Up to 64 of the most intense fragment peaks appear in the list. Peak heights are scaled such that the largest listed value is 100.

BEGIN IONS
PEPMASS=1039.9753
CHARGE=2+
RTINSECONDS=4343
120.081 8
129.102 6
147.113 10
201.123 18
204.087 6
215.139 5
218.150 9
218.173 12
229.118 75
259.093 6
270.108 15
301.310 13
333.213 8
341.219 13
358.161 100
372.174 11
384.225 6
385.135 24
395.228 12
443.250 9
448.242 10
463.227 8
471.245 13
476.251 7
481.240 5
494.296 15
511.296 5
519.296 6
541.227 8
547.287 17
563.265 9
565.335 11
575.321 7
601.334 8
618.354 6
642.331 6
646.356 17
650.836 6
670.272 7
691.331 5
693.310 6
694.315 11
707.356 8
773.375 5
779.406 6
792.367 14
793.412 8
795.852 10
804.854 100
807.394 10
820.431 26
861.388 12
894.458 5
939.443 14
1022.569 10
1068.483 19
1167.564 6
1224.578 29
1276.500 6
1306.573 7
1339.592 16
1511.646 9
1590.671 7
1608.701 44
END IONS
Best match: VEELPGDN(+0.98)GVEFTQDDSVK
Probability correct: 99%
Mods: deamidation on N8 | Molecular formula: C88H135N21O37 | Precursor error: +1.6 ppm | Intensity explained: 66% | Backbone bonds with an ion: 15 of 18 | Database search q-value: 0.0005 | Species: Mus musculus | Neutral mass: 2077.936 Da | Order taken from the database: V1-E2, G6-D7, S17-V18
Annotated peaks: imm F at 120.08; y1-H2O at 129.10; y1 at 147.11; a2 at 201.12; b2 at 229.12; internal EE at 259.09; internal PGD at 270.11; y3 at 333.21; b3 at 358.16; internal EEL at 372.17; internal PGDN(+0.98) at 385.14; a4 at 443.25; y4 at 448.24; b4 at 471.25; internal PGDN(+0.98)GV at 541.23; y5 at 563.27; y6 at 691.33; y7 at 792.37; y15-H2O(2+) at 795.85; y15(2+) at 804.85; y16(2+) at 861.39; y8 at 939.44; y9 at 1068.48; y10 at 1167.56; y11 at 1224.58; y12 at 1339.59; y14 at 1511.65; y15-H2O at 1590.67; y15 at 1608.70

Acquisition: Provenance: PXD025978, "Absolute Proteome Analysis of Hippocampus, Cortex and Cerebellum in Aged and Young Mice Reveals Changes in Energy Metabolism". Sample source (organism): Mus musculus. Sample conditions: strain: C57BL/10J; extract: SDS lysate, MED FASP LysC and trypsin digest. The peptides result from digestion with trypsin. Recorded with HCD fragmentation (instrument: Q Exactive HF).